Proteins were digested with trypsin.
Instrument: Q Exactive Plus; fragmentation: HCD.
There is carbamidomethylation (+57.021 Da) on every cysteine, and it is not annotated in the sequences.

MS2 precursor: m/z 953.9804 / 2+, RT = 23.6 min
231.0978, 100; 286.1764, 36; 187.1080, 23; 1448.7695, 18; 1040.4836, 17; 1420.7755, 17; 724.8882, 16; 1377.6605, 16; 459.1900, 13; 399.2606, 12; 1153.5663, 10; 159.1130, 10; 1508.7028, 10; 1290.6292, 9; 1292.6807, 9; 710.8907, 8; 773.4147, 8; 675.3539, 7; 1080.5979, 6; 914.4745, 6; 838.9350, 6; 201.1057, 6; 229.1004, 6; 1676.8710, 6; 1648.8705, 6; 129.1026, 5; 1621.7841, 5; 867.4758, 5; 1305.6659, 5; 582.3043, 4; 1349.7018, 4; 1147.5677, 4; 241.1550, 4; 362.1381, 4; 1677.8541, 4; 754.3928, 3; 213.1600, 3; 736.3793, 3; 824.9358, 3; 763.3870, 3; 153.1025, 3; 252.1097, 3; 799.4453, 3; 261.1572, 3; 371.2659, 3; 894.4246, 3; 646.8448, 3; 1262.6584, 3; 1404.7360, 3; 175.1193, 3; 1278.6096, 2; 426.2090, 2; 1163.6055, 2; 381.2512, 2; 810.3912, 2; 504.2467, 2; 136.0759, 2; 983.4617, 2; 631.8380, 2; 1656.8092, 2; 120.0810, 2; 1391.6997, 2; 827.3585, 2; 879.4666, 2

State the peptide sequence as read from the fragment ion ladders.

The precursor at m/z 953.9804 with charge 2+ has a neutral mass of 1905.946 Da.

The y ladder begins at 19.018 (water plus a proton) and is read from the C-terminus:
y2 231.0978: +212.0800 = a gap that could be D + P
y3 362.1381: +131.0403 = M
y4 459.1900: +97.0519 = P
y(n) 827.3585: +368.1685 = a stretch of undetermined residues
y(n) 983.4617: +156.1032 = R
y(n) 1040.4836: +57.0219 = G
y(n) 1153.5663: +113.0827 = L/I
y(n) 1290.6292: +137.0629 = H
y(n) 1377.6605: +87.0313 = S
y(n) 1508.7028: +131.0423 = M
y(n) 1621.7841: +113.0813 = L/I
What is left from the last y ion to MH+: 285.17 = a stretch of undetermined residues

b series read N-terminus first; origin at a proton (1.007):
b2 187.1080: +186.1007 = a gap that could be S + V
b3 286.1764: +99.0684 = V
b4 399.2606: +113.0842 = L/I
b(n) 754.3928: +355.1322 = a stretch of undetermined residues
b(n) 867.4758: +113.0830 = L/I
b(n) 1080.5979: +213.1221 = a gap that could be G + R, or N + V
b(n) 1292.6807: +212.0828 = a gap that could be D + P
b(n) 1349.7018: +57.0211 = G
b(n) 1448.7695: +99.0677 = V
b(n) 1676.8710: +228.1015 = a gap that could be D + L/I, or E + V, or M + P, or N + N
Final b -> MH+ less water: 212.07 = a gap that could be D + P

Combined: {186.1007}VLMSHLGR{212.0828}GVPM{212.0800}. These steps give only the mass of each gap. Read L as L or I.

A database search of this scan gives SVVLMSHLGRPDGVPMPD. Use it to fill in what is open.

186.1007 = SV (calculated 186.100)
212.0828 = PD (calculated 212.080)
212.0800 = PD (calculated 212.080)
Calculated mass 1905.944 Da; observed 1905.946 Da.

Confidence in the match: almost certain, 99%
Fragment assignments:
159.1130,a2
187.1080,b2
201.1057,int PM-CO
213.1600,int VL
229.1004,int PM
231.0978,y2
286.1764,b3
362.1381,y3
371.2659,a4
381.2512,b4-H2O
399.2606,b4
426.2090,int GRPD
459.1900,y4
646.8448,b12(2+)
675.3539,b13(2+)
724.8882,b14(2+)
736.3793,b7-H2O
754.3928,b7
773.4147,b15(2+)
827.3585,y8
838.9350,b16(2+)
867.4758,b8
983.4617,y9
1040.4836,y10
1080.5979,b10
1153.5663,y11
1290.6292,y12
1292.6807,b12
1349.7018,b13
1377.6605,y13
1420.7755,a14
1448.7695,b14
1508.7028,y14
1621.7841,y15
1648.8705,a16
1676.8710,b16